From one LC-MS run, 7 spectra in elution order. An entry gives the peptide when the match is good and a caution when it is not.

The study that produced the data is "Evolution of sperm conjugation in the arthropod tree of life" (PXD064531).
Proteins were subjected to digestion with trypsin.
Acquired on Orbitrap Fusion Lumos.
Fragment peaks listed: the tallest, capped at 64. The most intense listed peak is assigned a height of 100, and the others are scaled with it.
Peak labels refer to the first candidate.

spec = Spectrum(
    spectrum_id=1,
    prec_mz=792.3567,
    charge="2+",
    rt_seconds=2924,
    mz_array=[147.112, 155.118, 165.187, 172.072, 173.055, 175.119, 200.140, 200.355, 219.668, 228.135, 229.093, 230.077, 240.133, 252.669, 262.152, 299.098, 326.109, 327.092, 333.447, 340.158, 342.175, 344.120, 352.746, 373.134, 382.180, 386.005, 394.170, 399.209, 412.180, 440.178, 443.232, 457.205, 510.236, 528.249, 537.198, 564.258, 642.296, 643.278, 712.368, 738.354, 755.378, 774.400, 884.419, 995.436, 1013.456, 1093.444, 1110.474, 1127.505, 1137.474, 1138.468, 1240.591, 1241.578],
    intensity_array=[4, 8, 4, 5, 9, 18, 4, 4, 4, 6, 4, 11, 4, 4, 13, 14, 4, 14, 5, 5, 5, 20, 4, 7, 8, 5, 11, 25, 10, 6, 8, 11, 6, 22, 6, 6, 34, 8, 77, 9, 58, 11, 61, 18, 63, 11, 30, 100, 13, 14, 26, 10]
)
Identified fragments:
m/z 175.119: y1 +R
m/z 262.152: y2 +S
m/z 399.209: y3 +H
m/z 528.249: y4 +E
m/z 642.296: y5 +N
m/z 755.378: y6 +L
m/z 884.419: y7 +E
m/z 1013.456: y8 +E
m/z 1127.505: y9 +N
m/z 564.258: y9++
m/z 1240.591: y10 +L
m/z 173.055: b2 +N(deam)G
m/z 230.077: b3 +G
m/z 344.120: b4 +N
m/z 457.205: b5 +L
m/z 382.180: y3-NH3
m/z 510.236: y4-H2O
m/z 738.354: y6-NH3
m/z 1110.474: y9-NH3
m/z 326.109: b4-H2O
m/z 327.092: b4-NH3
m/z 440.178: b5-NH3
m/z 172.072: internal GN
m/z 200.140: internal NL-CO
m/z 228.135: internal NL
m/z 229.093: internal GGN
m/z 342.175: internal NLN
m/z 373.134: internal NEE
Best candidate: N(deam)GGNLNEELNEHSR (0.95)
Precursor mass error: +1.1 ppm | Explained intensity: 69% | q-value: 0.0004

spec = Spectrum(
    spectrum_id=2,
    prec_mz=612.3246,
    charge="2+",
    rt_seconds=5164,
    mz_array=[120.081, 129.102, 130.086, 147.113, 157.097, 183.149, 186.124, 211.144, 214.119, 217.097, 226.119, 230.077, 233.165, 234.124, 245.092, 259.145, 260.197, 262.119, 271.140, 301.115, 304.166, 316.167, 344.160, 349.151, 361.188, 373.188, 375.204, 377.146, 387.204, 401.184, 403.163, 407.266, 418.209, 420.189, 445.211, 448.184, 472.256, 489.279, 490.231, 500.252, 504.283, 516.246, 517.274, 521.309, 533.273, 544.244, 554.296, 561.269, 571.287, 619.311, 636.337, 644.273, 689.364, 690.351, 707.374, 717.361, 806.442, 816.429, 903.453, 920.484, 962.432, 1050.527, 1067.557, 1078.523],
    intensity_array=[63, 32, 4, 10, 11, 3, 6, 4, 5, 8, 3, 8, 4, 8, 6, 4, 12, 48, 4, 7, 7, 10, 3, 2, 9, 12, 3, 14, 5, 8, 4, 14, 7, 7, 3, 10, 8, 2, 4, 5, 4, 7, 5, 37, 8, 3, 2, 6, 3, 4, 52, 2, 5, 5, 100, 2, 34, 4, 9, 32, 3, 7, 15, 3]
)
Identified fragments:
m/z 147.113: y1 +K
m/z 260.197: y2 +L
m/z 407.266: y3 +F
m/z 521.309: y4 +N
m/z 636.337: y5 +N(deam)
m/z 707.374: y6 +A
m/z 806.442: y7 +V
m/z 920.484: y8 +N
m/z 1067.557: y9 +F
m/z 157.097: b2 +GV
m/z 304.166: b3 +F
m/z 418.209: b4 +N
m/z 517.274: b5 +V
m/z 130.086: y1-NH3
m/z 504.283: y4-NH3
m/z 619.311: y5-NH3
m/z 690.351: y6-NH3
m/z 903.453: y8-NH3
m/z 1050.527: y9-NH3
m/z 401.184: b4-NH3
m/z 500.252: b5-NH3
m/z 571.287: b6-NH3
m/z 129.102: a2
m/z 489.279: a5
m/z 186.124: internal NV-CO
m/z 214.119: internal NV
m/z 230.077: internal N(deam)N
m/z 234.124: internal FN-CO
m/z 262.119: internal FN
m/z 301.115: internal AN(deam)N
m/z 361.188: internal VFN
m/z 375.204: internal NFL
m/z 377.146: internal N(deam)NF
m/z 448.184: internal AN(deam)NF
m/z 490.231: internal N(deam)NFL
m/z 120.081: immonium F
Best candidate: GVFNVAN(deam)NFLK (0.95)
Precursor mass error: +0.0 ppm | Explained intensity: 81% | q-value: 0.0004

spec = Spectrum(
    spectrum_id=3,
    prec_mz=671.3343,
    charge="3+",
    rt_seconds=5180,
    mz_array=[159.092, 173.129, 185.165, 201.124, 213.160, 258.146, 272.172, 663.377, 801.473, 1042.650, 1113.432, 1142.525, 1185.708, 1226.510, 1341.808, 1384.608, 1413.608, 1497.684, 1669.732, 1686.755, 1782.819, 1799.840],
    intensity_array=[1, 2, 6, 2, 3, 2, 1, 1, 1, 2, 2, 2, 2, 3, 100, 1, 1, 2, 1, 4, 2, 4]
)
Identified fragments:
m/z 1686.755: y14
m/z 1799.840: y15 +I
m/z 213.160: b2 +IV
m/z 258.146: y2-NH3
m/z 1669.732: y14-NH3
m/z 1782.819: y15-NH3
m/z 185.165: a2
m/z 159.092: immonium W
Best candidate: IVISSNNNMNSIEWLQK plus a sodium ion in place of a proton (+21.982 Da), site not determined (0.40)

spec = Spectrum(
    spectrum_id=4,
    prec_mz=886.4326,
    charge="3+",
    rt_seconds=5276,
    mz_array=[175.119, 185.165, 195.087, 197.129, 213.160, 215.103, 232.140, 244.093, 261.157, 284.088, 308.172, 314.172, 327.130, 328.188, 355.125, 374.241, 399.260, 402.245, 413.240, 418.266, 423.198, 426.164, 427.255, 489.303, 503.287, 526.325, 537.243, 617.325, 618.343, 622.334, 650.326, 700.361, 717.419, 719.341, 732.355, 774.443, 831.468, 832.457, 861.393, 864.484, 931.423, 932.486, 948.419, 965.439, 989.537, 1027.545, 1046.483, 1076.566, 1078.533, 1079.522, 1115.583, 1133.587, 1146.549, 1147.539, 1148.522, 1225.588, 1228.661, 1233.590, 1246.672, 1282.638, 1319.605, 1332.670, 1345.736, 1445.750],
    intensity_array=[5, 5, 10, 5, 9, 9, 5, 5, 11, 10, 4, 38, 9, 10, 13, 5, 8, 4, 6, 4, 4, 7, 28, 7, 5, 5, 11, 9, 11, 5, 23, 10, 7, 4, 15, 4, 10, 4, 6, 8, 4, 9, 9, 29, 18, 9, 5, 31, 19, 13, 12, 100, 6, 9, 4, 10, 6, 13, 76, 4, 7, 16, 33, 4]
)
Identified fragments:
m/z 261.157: y2 +NK
m/z 374.241: y3 +L
m/z 503.287: y4 +E
m/z 617.325: y5 +N
m/z 732.355: y6 +N(deam)
m/z 861.393: y7 +E
m/z 1046.483: y9 +NA
m/z 1147.539: y10 +T
m/z 1319.605: y12 +TA
m/z 195.087: b2 +GH
m/z 308.172: b3 +L
m/z 423.198: b4 +D
m/z 537.243: b5 +N
m/z 650.326: b6 +I
m/z 965.439: b9 +SNN
m/z 1078.533: b10 +L
m/z 1225.588: b11 +F
m/z 719.341: b7-H2O
m/z 948.419: b9-NH3
m/z 622.334: a6
Best candidate: GHLDNISNNLFLTATNAEN(deam)NELNK (0.90) / GHLDNISNNLFLTATNAENN(deam)ELNK (0.05)
Precursor mass error: +1.2 ppm | Explained intensity: 25% | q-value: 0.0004

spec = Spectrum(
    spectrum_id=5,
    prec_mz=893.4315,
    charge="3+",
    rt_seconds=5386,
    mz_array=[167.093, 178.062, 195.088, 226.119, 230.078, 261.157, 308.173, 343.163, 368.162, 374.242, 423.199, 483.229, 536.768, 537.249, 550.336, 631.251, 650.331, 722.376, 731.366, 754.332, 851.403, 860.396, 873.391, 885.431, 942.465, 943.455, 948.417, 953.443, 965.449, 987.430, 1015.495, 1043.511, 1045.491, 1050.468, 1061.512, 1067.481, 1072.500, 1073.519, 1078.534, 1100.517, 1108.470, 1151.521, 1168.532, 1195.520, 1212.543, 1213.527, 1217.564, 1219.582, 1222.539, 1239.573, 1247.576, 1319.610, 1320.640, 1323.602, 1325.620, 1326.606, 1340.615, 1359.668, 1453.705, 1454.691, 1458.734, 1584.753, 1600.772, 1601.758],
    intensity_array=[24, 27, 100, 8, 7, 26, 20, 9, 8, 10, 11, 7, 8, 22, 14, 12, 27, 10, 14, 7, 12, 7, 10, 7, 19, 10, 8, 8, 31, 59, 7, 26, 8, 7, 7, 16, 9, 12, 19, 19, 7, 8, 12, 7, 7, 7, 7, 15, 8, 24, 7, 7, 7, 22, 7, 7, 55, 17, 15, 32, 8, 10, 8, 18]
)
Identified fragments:
m/z 261.157: y2 +NK
m/z 374.242: y3 +L
m/z 731.366: y6 +NNE
m/z 953.443: y8 +AE(na)
m/z 1067.481: y9 +N
m/z 1168.532: y10 +T
m/z 1239.573: y11 +A
m/z 1340.615: y12 +T
m/z 1453.705: y13 +L
m/z 1600.772: y14 +F
m/z 195.088: b2 +GH
m/z 308.173: b3 +L
m/z 423.199: b4 +D
m/z 537.249: b5 +N
m/z 650.331: b6 +I
m/z 851.403: b8 +SN
m/z 965.449: b9 +N
m/z 483.229: b9++
m/z 1078.534: b10 +L
m/z 1050.468: y9-NH3
m/z 1151.521: y10-NH3
m/z 1222.539: y11-NH3
m/z 1323.602: y12-NH3
m/z 948.417: b9-NH3
m/z 1061.512: b10-NH3
m/z 167.093: a2
m/z 230.078: internal DN
m/z 343.163: internal LDN
Best candidate: GHLDNISNNLFLTATNAENNELNK, carrying a sodium ion in place of a proton (+21.982 Da) at an undetermined site (0.90)

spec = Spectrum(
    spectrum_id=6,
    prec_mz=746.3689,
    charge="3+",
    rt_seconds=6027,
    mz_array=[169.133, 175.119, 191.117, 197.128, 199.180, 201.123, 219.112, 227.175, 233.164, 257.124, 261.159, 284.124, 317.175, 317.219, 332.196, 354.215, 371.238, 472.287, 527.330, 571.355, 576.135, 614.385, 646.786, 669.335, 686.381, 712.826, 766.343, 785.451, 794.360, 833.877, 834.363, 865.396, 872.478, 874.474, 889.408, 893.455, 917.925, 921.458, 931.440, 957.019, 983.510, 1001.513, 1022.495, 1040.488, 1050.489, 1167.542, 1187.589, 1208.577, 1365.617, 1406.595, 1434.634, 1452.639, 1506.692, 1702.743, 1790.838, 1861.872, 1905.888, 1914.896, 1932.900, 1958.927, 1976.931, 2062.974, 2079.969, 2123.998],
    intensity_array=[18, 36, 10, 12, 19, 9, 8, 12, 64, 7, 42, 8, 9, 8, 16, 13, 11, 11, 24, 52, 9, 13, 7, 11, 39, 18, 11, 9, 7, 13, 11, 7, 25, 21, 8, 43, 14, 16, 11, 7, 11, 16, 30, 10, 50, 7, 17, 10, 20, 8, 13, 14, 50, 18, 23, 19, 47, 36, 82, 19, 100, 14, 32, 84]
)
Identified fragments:
m/z 175.119: y1 +R
m/z 371.238: y3 +PV
m/z 472.287: y4 +T
m/z 571.355: y5 +V
m/z 686.381: y6 +D
m/z 785.451: y7 +V
m/z 872.478: y8 +S
m/z 1001.513: y9 +E
m/z 1187.589: y10 +W
m/z 917.925: y16++
m/z 1905.888: y17 +A
m/z 1976.931: y18 +A
m/z 2123.998: y19 +F
m/z 261.159: b2 +IF
m/z 332.196: b3 +A
m/z 1050.489: b10
m/z 1365.617: b12 +WE
m/z 1452.639: b13 +S
m/z 2062.974: b19
m/z 354.215: y3-NH3
m/z 983.510: y9-H2O
m/z 1958.927: y18-H2O
m/z 1434.634: b13-H2O
m/z 233.164: a2
m/z 1022.495: a10
m/z 169.133: internal VP-CO
m/z 191.117: internal FA-CO
m/z 197.128: internal VP
m/z 201.123: internal VT
m/z 219.112: internal FA
m/z 257.124: internal AAN
Best candidate: IFAAANVPVEWESVDVTPVR with a calcium ion in place of two protons (+37.947 Da) (unlocalised) (0.90)

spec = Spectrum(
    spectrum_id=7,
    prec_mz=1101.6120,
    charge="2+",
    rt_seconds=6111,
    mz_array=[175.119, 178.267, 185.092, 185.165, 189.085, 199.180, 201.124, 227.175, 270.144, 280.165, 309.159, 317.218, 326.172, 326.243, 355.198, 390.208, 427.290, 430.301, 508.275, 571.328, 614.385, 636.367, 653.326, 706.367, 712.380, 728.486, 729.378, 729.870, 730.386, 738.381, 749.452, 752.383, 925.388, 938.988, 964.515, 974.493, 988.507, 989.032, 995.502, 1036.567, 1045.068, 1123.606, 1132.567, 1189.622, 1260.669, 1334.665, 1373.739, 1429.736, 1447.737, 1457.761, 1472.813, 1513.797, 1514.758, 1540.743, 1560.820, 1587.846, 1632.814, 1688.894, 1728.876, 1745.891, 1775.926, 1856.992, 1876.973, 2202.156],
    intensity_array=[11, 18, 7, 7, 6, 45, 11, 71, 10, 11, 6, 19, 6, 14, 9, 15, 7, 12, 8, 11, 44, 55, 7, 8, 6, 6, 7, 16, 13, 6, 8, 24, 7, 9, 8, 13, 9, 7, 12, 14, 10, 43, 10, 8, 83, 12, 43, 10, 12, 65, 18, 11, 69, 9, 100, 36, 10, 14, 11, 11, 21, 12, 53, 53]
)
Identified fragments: none made
Best candidate: no peptide assigned